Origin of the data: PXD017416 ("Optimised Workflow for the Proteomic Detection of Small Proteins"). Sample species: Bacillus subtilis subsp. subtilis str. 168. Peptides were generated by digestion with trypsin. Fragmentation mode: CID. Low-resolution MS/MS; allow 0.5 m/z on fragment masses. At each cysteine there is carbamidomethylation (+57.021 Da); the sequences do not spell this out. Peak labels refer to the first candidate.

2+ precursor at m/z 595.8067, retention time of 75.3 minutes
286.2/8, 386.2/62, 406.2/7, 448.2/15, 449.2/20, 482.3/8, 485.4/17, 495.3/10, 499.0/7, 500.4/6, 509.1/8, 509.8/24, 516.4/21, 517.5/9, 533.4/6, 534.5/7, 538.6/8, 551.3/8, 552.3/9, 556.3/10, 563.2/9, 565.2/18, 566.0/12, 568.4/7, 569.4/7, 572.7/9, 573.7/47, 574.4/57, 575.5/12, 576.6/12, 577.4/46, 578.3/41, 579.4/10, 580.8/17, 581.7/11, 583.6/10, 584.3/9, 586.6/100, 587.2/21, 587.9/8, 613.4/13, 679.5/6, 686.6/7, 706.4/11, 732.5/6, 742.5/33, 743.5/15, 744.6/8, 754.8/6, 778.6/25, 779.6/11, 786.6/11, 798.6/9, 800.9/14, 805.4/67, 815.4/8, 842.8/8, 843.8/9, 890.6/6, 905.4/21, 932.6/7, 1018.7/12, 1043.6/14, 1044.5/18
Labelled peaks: {"y4+": 386.2, "y5+": 485.4, "y6+": 613.4, "y7+": 742.5, "y8+": 905.4, "y9+": 1018.7, "y9++": 509.8, "b2+": 286.2, "b3+": 449.2, "b5+": 706.4, "b6+": 805.4, "b9+": 1044.5, "prec-H2O++": 586.6, "y7+ isotope": 743.5}
Candidate: [+43.0058]-ELYEQVPAAK - highly likely
Calculated monoisotopic mass: 1189.5979 Da
Mass error: +0.8 ppm
Share of listed intensity explained: 39%
Bonds covered: 7 of 9
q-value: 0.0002
Organism: Bacillus subtilis
Precursor neutral mass: 1189.599 Da